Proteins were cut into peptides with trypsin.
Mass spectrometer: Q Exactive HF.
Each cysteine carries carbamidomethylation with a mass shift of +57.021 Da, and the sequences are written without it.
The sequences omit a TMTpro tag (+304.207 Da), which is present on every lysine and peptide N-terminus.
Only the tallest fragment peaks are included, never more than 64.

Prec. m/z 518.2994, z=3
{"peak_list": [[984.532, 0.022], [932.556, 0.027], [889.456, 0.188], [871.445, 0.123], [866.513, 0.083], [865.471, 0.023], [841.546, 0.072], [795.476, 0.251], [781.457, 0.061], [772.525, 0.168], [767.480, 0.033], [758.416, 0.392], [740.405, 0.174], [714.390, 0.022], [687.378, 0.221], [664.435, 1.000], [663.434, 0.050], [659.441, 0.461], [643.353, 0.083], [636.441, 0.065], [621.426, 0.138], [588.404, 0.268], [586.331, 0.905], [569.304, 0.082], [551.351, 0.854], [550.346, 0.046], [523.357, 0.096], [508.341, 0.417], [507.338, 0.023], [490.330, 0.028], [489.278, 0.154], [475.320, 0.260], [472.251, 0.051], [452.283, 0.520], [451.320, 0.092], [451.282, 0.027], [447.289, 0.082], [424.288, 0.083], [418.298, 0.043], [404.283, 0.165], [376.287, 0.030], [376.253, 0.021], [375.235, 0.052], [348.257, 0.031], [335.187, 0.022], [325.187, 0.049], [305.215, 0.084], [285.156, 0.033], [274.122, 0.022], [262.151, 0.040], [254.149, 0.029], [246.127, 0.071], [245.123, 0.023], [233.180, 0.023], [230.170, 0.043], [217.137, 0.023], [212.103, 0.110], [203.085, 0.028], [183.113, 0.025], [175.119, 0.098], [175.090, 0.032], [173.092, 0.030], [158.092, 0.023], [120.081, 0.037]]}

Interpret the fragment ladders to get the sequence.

The precursor is at m/z 518.2994, its charge is 3+, and its neutral mass is 1551.876 Da.

y series, read from the C-terminus, beginning at water plus a proton (19.018):
y1 175.119: +156.101 = R
y2 262.151: +87.032 = S
y3 375.235: +113.084 = L/I
y4 489.278: +114.043 = N
y5 586.331: +97.053 = P
y6 687.378: +101.047 = T
y7 758.416: +71.038 = A
y8 889.456: +131.040 = M
From the last y ion to the intact peptide (MH+): 663.43 = a stretch that the mass alone does not identify

With a proton (1.007) as the starting point, the b ladder from the N-terminus reads:
b1 452.283: +451.276 = F with the terminal +304.21
b2 551.351: +99.068 = V
b3 664.435: +113.084 = L/I
b4 795.476: +131.041 = M
b5 866.513: +71.037 = A

It matches FVLMATPNLSR, which is 1551.877 Da by calculation. The masses do not tell L from I, so that choice is not read from the ladders.

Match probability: 99%
Annotated peaks:
175.119	y1
262.151	y2
375.235	y3
489.278	y4
586.331	y5
687.378	y6
758.416	y7
889.456	y8
452.283	b1
551.351	b2
664.435	b3
795.476	b4
866.513	b5
158.092	y1-NH3
245.123	y2-NH3
472.251	y4-NH3
569.304	y5-NH3
285.156	y5-NH3(2+)
335.187	y6-H2O(2+)
740.405	y7-H2O
871.445	y8-H2O
984.532	y9-H2O
424.288	a1
523.357	a2
636.441	a3
767.480	a4
173.092	int(AT)
175.090	int(MA-CO)
203.085	int(MA)
212.103	int(PN)
325.187	int(PNL)
120.081	imm(F)
305.215	intact tag